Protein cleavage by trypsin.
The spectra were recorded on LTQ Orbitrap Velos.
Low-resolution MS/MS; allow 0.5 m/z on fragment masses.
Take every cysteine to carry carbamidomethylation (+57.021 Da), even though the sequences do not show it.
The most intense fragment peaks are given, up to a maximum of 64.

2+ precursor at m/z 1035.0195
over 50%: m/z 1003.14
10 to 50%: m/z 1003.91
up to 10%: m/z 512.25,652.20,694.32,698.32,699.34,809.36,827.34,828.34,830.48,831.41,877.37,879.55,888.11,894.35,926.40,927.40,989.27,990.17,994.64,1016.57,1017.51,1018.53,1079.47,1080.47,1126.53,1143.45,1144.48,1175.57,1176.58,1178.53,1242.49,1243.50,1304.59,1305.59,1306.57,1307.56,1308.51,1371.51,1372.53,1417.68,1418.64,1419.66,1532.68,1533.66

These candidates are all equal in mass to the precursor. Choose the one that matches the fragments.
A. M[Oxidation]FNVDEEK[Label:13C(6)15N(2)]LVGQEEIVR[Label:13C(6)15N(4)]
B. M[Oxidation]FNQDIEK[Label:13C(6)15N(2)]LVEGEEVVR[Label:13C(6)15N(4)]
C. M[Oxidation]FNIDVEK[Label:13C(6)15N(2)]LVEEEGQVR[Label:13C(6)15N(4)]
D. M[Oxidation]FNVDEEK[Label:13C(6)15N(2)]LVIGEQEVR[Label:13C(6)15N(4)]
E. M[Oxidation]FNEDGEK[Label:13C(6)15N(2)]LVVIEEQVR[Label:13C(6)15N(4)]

B = M[Oxidation]FNQDIEK[Label:13C(6)15N(2)]LVEGEEVVR[Label:13C(6)15N(4)].

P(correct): 99%
Identified fragments: 926.40 is y8 | 698.32 is y6 | 827.34 is y7 | 1175.57 is y10 | 1304.59 is y11 | 888.11 is y15^2 | 1417.68 is y12 | 927.40 is y8 iso1 | 1305.59 is y11 iso1 | 1176.58 is y10 iso1 | 828.34 is y7 iso1 | 1418.64 is y12 iso1 | 699.34 is y6 iso1 | 1371.51 is b11 | 1242.49 is b10 | 1143.45 is b9 | 1372.53 is b11 iso1 | 512.25 is y4 | 1144.48 is b9 iso1 | 1243.50 is b10 iso1